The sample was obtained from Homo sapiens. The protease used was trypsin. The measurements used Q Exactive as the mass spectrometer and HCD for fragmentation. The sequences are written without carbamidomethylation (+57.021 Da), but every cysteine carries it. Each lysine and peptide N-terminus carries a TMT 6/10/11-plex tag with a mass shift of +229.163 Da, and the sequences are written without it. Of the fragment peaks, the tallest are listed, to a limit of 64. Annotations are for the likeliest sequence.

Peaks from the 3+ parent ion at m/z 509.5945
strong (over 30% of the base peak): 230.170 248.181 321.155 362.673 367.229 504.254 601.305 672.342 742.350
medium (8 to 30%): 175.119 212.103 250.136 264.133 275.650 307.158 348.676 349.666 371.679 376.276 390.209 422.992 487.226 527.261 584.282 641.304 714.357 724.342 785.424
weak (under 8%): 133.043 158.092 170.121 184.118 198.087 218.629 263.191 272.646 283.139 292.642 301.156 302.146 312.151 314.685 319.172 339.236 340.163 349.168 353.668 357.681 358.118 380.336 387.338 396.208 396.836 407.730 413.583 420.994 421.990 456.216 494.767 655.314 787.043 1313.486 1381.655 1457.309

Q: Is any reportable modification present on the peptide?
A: Modifications to report: none.

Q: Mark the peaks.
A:
133.043 → imm(C(cam))
158.092 → y1-NH3
175.119 → y1
184.118 → b1^2
212.103 → int PN
230.170 → tag ion
264.133 → b2^2
283.139 → int APN
292.642 → y6-NH3^2
301.156 → y6^2
302.146 → y3-NH3
312.151 → b3-H2O^2
319.172 → y3
321.155 → b3^2
339.236 → a1
340.163 → int PNAG
362.673 → b4-H2O^2
367.229 → b1
371.679 → b4^2
390.209 → y4
487.226 → y5-NH3
504.254 → y5
527.261 → b2
584.282 → y6-NH3
601.305 → y6
641.304 → b3
655.314 → y7-NH3
672.342 → y7
714.357 → a4
724.342 → b4-H2O
742.350 → b4
785.424 → y8

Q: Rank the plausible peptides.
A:
1. HCNTIAPNAGSR, confident, 99%